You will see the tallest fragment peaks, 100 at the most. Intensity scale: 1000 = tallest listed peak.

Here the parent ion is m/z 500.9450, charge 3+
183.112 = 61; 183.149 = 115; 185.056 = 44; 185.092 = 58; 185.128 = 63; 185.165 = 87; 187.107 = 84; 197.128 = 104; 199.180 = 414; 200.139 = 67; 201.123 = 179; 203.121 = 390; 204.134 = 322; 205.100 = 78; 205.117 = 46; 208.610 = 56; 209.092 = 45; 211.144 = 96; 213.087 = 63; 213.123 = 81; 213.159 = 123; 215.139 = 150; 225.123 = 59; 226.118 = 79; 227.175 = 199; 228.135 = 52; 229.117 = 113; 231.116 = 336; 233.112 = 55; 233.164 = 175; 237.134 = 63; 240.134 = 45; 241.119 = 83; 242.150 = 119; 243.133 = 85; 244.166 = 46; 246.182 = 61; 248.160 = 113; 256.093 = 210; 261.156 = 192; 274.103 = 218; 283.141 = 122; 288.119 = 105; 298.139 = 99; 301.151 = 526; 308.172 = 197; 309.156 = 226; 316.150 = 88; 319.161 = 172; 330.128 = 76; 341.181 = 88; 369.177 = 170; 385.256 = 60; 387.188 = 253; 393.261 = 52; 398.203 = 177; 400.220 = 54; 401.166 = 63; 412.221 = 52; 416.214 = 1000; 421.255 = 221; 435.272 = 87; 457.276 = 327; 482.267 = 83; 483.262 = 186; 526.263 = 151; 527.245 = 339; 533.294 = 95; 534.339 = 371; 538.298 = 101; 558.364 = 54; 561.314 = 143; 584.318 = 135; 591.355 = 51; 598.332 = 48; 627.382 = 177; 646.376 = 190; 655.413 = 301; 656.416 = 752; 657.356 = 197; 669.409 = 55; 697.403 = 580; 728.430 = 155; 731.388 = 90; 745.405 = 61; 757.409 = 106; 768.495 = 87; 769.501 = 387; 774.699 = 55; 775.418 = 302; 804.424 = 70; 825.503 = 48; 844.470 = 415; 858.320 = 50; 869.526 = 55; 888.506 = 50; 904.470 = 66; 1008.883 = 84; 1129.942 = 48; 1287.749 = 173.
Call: VHAILYFLQPN(+0.98)GK (98%)
Modified residues: deamidation on N11 | Chemical formula: C72H109N17O18 | Monoisotopic mass: 1499.8137 Da | Backbone bonds with an ion: 9 of 12 | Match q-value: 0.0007 | Precursor neutral mass: 1499.813 Da | Order not shown by the fragments: V1-H2, L8-Q9, G12-K13
What each peak is:
| m/z | ion |
|---|---|
| 416.214 | y4 |
| 697.403 | b6 |
| 301.151 | y3-H2O |
| 844.470 | b7 |
| 534.339 | b5 |
| 527.245 | y5-NH3 |
| 204.134 | y2 |
| 421.255 | b4 |
| 308.172 | b3 |
| 657.356 | y6 |
| 398.203 | y4-H2O |
| 319.161 | y3 |
| 435.272 | int. HAIL |
| 187.107 | y2-NH3 |
| 804.424 | y7 |
| 237.134 | b2 |
| 208.610 | y4^2 |
| 669.409 | a6 |
| 393.261 | a4 |

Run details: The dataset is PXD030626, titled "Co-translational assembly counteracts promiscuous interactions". Species of origin: Saccharomyces cerevisiae. Conditions of this sample: material: affinity pull-down eluate. Digest: trypsin. The mass spectrometer used for acquisition was Orbitrap Fusion Lumos. Where isotope peaks gave a fragment's charge, it was converted to its singly charged m/z.